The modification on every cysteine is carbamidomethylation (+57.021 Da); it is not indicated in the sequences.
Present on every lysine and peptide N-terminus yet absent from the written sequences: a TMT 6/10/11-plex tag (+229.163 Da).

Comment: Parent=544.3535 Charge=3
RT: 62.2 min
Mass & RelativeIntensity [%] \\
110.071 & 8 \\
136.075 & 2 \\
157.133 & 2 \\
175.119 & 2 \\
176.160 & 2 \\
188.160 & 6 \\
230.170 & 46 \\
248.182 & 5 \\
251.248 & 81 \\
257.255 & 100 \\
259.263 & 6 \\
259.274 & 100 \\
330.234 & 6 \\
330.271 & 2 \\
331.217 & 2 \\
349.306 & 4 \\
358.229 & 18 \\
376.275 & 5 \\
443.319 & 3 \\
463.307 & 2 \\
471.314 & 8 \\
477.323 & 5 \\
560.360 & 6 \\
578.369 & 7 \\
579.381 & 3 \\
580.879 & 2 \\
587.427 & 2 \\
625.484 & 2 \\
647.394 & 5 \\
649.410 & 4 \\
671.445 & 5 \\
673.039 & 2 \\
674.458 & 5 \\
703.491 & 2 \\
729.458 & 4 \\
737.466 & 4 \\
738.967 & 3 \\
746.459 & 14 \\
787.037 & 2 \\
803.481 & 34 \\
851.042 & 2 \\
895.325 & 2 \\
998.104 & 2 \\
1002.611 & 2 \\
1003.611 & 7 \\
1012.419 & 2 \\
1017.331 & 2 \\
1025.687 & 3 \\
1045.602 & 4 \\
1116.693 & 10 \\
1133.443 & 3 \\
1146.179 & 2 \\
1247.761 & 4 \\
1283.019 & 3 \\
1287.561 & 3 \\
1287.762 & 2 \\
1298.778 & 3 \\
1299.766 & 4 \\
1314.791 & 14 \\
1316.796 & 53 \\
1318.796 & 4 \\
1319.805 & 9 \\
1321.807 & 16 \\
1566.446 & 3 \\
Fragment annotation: {"y1 +K": 376.28, "y2 +T": 477.32, "y3 +T": 578.37, "y4 +A": 649.41, "y5 +P": 746.46, "y6 +G": 803.48, "y7(2+) +K": 580.88, "b1 +Q": 358.23, "b2 +I": 471.31, "y3-18": 560.36, "a1": 330.23, "a2": 443.32, "whole tag": 230.17}
Candidate sequences: {"QIKGPATTK": "confident"}
PTMs: only the fixed ones
Formula: C65[13C]12H134N15[15N]3O19
Monoisotopic mass: 1630.0386 Da
Cleavages seen: 8 of 8
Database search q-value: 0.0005
Order taken from the database: none

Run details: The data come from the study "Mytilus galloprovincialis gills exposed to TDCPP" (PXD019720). The sample was taken from Mytilus galloprovincialis. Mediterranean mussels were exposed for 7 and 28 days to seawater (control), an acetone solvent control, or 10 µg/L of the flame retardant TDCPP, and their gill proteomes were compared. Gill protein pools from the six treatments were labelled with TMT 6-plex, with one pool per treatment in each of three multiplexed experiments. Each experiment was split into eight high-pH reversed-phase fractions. Conditions of this sample: run type: fraction series; material: gills; mixed conditions: control, solvent control (acetone) and TDCPP 10 µg/L at 7 and 28 days; extract: high pH reversed-phase peptide fraction; fraction: fraction 8. Protease: trypsin. Acquisition was done on LTQ Orbitrap Elite.